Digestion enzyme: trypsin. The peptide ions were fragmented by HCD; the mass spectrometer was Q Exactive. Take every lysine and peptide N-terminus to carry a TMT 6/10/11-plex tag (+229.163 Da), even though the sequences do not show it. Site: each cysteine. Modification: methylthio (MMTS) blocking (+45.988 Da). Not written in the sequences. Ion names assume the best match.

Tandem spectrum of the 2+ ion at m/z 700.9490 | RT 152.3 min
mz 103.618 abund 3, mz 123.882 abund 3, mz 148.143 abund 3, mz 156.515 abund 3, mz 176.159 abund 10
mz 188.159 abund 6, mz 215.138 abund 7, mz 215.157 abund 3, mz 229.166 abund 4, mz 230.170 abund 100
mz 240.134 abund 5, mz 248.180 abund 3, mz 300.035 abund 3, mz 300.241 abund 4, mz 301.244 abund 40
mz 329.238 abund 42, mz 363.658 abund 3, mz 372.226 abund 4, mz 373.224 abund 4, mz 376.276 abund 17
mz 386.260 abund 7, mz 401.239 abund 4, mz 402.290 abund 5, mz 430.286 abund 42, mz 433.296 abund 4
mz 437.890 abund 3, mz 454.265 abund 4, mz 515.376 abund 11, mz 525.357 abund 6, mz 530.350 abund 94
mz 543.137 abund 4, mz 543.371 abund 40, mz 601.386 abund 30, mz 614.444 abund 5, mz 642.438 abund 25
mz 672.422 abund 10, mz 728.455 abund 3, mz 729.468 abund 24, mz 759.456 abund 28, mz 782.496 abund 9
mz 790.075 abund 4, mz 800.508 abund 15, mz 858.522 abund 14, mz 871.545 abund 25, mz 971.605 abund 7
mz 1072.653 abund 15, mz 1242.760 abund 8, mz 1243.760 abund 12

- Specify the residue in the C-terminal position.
  Residue: lysine (K).

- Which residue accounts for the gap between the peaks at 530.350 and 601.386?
  Observed difference: 71.036. Matching residue: alanine (A). Residue mass: 71.037.

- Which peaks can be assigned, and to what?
  376.28: y1
433.30: y2
530.35: y3
601.39: y4
672.42: y5
759.46: y6
858.52: y7
971.61: y8
1072.65: y9
329.24: b1
430.29: b2
543.37: b3
642.44: b4
729.47: b5
800.51: b6
871.55: b7
525.36: b3-H2O
782.50: b6-H2O
301.24: a1
402.29: a2
515.38: a3
614.44: a4
215.14: int(TL)
240.13: int(AAP)
401.24: int(TLVS)
230.17: whole tag

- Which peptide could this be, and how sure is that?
  VTLVSAAPGK, high, 99%

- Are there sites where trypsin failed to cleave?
  No.

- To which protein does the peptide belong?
  Acyl-coenzyme A thioesterase 13 (G1T641), residues 283 to 292.

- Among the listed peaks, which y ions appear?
  y1, y2, y3, y4, y5, y6, y7, y8 and y9.